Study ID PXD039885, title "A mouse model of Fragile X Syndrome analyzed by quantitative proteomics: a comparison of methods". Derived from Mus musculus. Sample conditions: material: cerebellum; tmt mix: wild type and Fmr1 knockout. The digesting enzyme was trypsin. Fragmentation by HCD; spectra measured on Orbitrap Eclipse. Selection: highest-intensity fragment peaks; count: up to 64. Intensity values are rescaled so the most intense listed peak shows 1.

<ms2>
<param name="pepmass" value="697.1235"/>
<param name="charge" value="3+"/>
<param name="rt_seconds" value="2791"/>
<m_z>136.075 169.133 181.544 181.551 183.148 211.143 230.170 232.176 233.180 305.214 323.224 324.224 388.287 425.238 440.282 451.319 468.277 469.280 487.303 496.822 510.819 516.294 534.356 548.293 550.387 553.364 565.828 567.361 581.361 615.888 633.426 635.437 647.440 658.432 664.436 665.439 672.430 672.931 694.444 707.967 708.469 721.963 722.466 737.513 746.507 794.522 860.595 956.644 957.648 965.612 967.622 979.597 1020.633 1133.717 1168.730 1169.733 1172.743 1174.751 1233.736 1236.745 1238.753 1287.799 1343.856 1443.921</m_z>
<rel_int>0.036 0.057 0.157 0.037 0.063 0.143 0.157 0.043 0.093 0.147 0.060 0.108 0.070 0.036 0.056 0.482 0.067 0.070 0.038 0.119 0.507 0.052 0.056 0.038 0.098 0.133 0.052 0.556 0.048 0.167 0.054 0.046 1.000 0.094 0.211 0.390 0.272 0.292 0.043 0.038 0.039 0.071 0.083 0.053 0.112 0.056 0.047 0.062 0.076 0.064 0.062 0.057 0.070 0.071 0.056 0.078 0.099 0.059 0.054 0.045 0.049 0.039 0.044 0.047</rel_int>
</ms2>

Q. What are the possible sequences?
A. [TMTpro]-K[TMTpro]GPELPLVPVK[TMTpro]
Est. probability: 0.99

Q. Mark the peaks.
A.
m/z 647.440: y3
m/z 567.361: b5^2
m/z 510.819: b4^2
m/z 451.319: y1
m/z 672.931: b7^2 iso1
m/z 672.430: b7^2
m/z 615.888: b6^2
m/z 305.214: whole tag
m/z 211.143: internal LP
m/z 746.507: y4
m/z 324.224: y3^2
m/z 550.387: y2
m/z 722.466: b8^2 iso1
m/z 721.963: b8^2
m/z 1133.717: b5
m/z 1020.633: b4
m/z 183.148: internal LP-28
m/z 956.644: y6
m/z 737.513: b1
m/z 1343.856: b7

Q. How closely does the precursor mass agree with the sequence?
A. The calculated value is m/z 697.1237, and the resulting error is -0.3 ppm.

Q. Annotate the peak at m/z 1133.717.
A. Identity of m/z 1133.717: b5 - the first 5 residues (KGPEL), charge 1+.